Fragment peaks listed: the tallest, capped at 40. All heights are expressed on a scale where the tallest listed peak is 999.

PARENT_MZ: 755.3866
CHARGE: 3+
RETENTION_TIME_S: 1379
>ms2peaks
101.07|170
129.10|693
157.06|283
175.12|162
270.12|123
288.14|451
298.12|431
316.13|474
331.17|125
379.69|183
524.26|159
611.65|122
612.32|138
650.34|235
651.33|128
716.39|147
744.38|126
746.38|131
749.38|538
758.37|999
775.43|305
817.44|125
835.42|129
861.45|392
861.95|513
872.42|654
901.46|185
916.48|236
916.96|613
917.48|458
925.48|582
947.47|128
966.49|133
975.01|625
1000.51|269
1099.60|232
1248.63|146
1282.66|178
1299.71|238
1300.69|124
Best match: EWVQGDHLTVVKNPHYWR
Probability correct: 99%
Modified residues: none; Molecular formula: C105H150N30O27; Calculated monoisotopic mass: 2263.1287 Da; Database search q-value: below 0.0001; Protein's organism: Acididesulfobacillus acetoxydans; Order not fixed by the main ion series: E1-W2, G5-D6, H7-L8, T9-V10, Y16-W17
Peak annotations: y1 (175.12); y3 (524.26); y4^2 (331.17); y5 (758.37); y5^2 (379.69); y6 (872.42); y7 (1000.51); y8 (1099.60); y10 (1299.71); y10^2 (650.34); y12^2 (775.43); y14^2 (861.45); y15^2 (925.48); y16^2 (975.01); b2 (316.13); y10-17 (1282.66); y15-18^2 (916.48); y15-17^2 (916.96); y16-17^2 (966.49); b2-18 (298.12); b15-18^2 (861.95); a2 (288.14); p-18^3 (749.38); immonium Q (101.07)

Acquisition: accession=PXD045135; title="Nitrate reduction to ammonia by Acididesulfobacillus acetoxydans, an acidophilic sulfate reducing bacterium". The sample is from Acididesulfobacillus acetoxydans. Recorded for this sample: strain: DSM 29876; material: cells; medium: anoxic basal medium with glycerol and yeast extract; time: mid-exponential phase; treatment: nitrate as electron acceptor (20 mM nitrate). The proteins underwent trypsin digestion. Run on Orbitrap Exploris 480, fragmented with HCD.